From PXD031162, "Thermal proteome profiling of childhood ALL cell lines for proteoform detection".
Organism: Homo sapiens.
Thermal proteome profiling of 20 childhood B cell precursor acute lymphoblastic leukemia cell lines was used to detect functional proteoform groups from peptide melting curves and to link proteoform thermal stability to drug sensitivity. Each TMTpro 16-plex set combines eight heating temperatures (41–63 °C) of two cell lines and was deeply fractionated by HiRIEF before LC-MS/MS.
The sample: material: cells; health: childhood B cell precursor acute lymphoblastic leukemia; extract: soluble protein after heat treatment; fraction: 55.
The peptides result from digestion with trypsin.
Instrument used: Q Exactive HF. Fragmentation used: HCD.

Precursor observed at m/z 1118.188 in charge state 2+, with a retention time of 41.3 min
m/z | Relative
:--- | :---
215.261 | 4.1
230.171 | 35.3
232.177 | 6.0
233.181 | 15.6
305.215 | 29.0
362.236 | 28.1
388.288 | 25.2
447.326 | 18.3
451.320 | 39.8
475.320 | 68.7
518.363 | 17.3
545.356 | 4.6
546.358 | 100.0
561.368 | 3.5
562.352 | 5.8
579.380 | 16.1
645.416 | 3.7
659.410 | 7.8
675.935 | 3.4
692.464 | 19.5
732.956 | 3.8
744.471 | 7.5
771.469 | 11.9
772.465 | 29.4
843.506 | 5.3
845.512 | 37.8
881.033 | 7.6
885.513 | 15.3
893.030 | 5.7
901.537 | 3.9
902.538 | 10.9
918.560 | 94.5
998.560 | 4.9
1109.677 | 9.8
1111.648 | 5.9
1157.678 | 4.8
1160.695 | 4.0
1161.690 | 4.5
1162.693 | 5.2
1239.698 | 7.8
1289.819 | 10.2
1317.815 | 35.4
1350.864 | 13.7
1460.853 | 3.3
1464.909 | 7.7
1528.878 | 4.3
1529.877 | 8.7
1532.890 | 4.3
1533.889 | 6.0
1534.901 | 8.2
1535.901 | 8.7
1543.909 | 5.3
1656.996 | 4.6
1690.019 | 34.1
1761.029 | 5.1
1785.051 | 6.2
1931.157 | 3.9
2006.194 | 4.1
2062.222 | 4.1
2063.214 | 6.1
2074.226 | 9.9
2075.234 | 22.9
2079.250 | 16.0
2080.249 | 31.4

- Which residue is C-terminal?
  Lysine, i.e. K.

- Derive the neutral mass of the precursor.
  Result 2234.361 Da; calc: (m/z − 1.00728) × 2.

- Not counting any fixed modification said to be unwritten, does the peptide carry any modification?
  Yes, a TMTpro tag on the N-terminus, a TMTpro tag on K7 and a TMTpro tag on K12.

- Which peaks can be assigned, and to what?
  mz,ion
451.32,y1+
579.38,y2+
692.46,y3+
918.56,y5+
1350.86,y6+
675.94,y6++
1464.91,y7+
732.96,y7++
1690.02,y9+
845.51,y9++
881.03,y10++
362.24,b1+
475.32,b2+
546.36,b3+
771.47,b5+
885.51,b6+
1317.82,b7+
659.41,b7++
1543.91,b9+
772.47,b9++
1657.00,b10+
1785.05,b11+
893.03,b11++
561.37,y2-H2O+
562.35,y2-NH3+
901.54,y5-NH3+
447.33,a2+
518.36,a3+
1289.82,a7+
1109.68,p-NH3++
998.56,int(PQNK[+304.2071]PE)
305.22,intact tag

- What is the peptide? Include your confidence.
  {"[+304.2071]-GLAPQNK[+304.2071]PELQK[+304.2071]": 0.99}

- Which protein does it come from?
  Protein FAM107B (FAM107B, Q9H098), residues 44 to 55.

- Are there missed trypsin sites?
  Zero missed sites.